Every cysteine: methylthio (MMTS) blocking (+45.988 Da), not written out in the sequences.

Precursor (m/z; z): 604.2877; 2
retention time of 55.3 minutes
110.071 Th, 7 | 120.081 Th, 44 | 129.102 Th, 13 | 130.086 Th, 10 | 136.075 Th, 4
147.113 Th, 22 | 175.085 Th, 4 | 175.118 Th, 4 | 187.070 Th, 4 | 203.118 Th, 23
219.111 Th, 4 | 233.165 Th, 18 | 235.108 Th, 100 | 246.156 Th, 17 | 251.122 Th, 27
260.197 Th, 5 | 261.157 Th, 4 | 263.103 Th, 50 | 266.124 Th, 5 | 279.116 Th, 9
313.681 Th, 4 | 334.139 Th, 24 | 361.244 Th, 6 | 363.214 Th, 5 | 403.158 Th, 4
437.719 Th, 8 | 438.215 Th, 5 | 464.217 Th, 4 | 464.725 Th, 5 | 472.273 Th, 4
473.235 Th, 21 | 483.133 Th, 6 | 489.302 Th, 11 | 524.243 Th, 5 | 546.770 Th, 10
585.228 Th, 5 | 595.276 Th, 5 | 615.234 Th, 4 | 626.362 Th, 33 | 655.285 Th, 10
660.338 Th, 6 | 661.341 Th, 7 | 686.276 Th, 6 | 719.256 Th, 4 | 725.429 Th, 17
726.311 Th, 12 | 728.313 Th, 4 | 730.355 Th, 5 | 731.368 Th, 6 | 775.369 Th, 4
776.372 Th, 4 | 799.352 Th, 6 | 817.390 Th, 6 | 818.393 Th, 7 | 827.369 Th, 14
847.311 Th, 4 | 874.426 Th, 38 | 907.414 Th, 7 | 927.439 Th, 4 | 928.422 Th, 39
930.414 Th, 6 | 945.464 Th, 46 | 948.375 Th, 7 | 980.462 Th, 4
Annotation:
147.113: y1 +K
260.197: y2 +L
361.244: y3 +T
489.302: y4 +Q
626.362: y5 +H
313.681: y5++
725.429: y6 +V
363.214: y6++
874.426: y7 +C
437.719: y7++
945.464: y8 +A
473.235: y8++
546.770: y9++ +F
263.103: b2 +DF
334.139: b3 +A
483.133: b4 +C
719.256: b6 +VH
847.311: b7 +Q
948.375: b8 +T
129.102: y1-H2O
130.086: y1-NH3
472.273: y4-NH3
464.725: y8-NH3++
235.108: a2
595.276: p-H2O++
219.111: internal FA
266.124: internal HQ
110.071: imm. H
120.081: imm. F
Proposed sequence: DFACVHQTLK [almost certain, 99%]
Molecular formula: C52H82N14O15S2
Calculated monoisotopic mass: 1206.5525 Da
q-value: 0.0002
From protein: Plasma protease C1 inhibitor (Serping1, Q6P734)
Precursor neutral mass: 1206.561 Da
Likely interfering peptide: FMTTAMYDAR [z=2] - y1 175.118, y2 246.156, b2 279.116, y4 524.243, y5 655.285, y7 827.369, y8 928.422

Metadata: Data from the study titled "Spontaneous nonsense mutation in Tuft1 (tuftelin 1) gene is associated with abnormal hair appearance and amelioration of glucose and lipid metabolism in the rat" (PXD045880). Species: Rattus norvegicus. Peptides were generated by digestion with trypsin. Instrument used: Orbitrap Exploris 480. Fragmentation used: HCD.